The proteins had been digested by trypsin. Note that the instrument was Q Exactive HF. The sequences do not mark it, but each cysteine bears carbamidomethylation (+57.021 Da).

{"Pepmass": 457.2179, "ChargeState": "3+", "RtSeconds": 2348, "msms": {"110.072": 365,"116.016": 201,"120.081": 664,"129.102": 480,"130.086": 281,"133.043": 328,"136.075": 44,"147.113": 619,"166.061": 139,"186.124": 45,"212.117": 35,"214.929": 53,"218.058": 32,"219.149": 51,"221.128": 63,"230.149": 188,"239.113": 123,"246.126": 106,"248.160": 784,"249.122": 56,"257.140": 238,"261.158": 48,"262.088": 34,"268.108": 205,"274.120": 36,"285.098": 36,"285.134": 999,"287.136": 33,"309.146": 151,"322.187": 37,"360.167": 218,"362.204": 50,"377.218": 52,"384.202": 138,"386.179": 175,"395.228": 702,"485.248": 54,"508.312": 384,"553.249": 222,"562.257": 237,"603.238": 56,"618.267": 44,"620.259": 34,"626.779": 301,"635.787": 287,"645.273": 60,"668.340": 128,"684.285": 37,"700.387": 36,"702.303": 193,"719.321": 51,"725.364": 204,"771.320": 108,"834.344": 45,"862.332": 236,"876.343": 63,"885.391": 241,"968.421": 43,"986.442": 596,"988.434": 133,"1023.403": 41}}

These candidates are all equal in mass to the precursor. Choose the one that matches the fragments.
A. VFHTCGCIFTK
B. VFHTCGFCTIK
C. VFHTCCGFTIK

(A)
b and y ions matched: 14 for A, 11 for B and 11 for C.

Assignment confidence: high
Peak labels: H immonium 110.072, F immonium 120.081, y1-18 129.102, y1-17 130.086, C(cam) immonium 133.043, y1 147.113, CG internal 218.058, a2 219.149, FT-28 internal 221.128, y2-18 230.149, HT internal 239.113, CI-28 internal 246.126, y2 248.160, FT internal 249.122, FH-28 internal 257.140, IF internal 261.158, CI internal 274.120, FH internal 285.134, IFT internal 362.204, y3-18 377.218, b3 384.202, FHT internal 386.179, y3 395.228, b4 485.248, y4 508.312, y9-18^2 553.249, y9^2 562.257, y10-18^2 626.779, y10^2 635.787, y5 668.340, b6-18 684.285, b6 702.303, y6 725.364, b7 862.332, y7 885.391, y8 986.442